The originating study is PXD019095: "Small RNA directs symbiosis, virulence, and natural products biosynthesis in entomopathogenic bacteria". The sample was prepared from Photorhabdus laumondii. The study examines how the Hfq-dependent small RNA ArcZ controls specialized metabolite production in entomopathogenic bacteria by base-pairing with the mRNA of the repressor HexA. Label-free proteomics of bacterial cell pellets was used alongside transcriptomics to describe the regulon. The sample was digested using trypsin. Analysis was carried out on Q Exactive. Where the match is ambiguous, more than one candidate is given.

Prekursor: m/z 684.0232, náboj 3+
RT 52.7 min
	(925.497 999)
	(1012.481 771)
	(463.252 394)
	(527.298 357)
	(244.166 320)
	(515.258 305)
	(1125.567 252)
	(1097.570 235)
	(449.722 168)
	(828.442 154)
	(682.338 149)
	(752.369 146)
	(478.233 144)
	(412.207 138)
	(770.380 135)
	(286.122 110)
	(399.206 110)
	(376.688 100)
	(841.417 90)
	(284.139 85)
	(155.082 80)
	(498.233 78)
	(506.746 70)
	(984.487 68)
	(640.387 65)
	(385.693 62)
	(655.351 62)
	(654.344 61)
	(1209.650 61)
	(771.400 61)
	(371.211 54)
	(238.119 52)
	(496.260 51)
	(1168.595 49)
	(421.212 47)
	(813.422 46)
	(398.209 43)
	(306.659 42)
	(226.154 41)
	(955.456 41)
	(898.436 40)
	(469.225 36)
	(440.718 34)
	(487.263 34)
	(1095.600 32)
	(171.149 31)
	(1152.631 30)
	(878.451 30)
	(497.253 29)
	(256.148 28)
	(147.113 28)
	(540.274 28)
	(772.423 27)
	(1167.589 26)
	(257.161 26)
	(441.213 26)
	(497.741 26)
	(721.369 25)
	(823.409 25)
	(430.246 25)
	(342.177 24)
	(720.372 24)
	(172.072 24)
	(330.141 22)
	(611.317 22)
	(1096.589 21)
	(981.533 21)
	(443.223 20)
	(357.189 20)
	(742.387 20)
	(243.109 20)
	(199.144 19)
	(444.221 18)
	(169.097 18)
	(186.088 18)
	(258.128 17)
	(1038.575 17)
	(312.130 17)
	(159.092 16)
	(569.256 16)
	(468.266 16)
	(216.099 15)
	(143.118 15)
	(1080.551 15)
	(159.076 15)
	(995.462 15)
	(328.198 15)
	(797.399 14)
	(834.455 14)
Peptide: RAESAPASAGGGLPGMLPWPK [firm, 99%]
Modifications: none; Precursor error: +0.6 ppm; Explained intensity: 88%; Species: Photorhabdus laumondii; Observed mass: 2049.048 Da; Order not fixed by the main ion series: R1-E3, G15-M16
Ions assigned: 925.497 is y8; 1012.481 is b12; 463.252 is y8++; 527.298 is y4; 244.166 is y2; 515.258 is b5; 1125.567 is b13; 1097.570 is a13; 449.722 is b10++; 828.442 is y7; 682.338 is PGMLPW internal; 752.369 is b8-H2O; 478.233 is b11++; 412.207 is b9-H2O++; 770.380 is b8; 286.122 is PGM internal; 399.206 is LPGM internal; 376.688 is b8-H2O++; 841.417 is b9; 284.139 is PW internal; 155.082 is PG internal; 498.233 is b5-NH3; 506.746 is b12++; 984.487 is a12; 640.387 is y5; 385.693 is b8++; 1209.650 is y12; 496.260 is PGMLP internal; 421.212 is b9++; 813.422 is a9; 306.659 is b6++; 226.154 is y2-H2O; 955.456 is b11; 898.436 is b10; 469.225 is b11-H2O++; 440.718 is b10-H2O++; 487.263 is a5; 1095.600 is y10; 1152.631 is y11; 256.148 is PW-CO internal; 147.113 is y1; 441.213 is b10-NH3++; 497.741 is b12-H2O++; 823.409 is b9-H2O; 430.246 is y3; 342.177 is b7++; 172.072 is GGG internal; 1096.589 is y10 13C; 357.189 is b3; 742.387 is a8; 243.109 is AGGG internal; 444.221 is b4; 169.097 is AP internal; 186.088 is AGG internal; 1038.575 is y9; 159.092 is Imm-W; 216.099 is SAG internal; 159.076 is SA internal; 995.462 is b12-NH3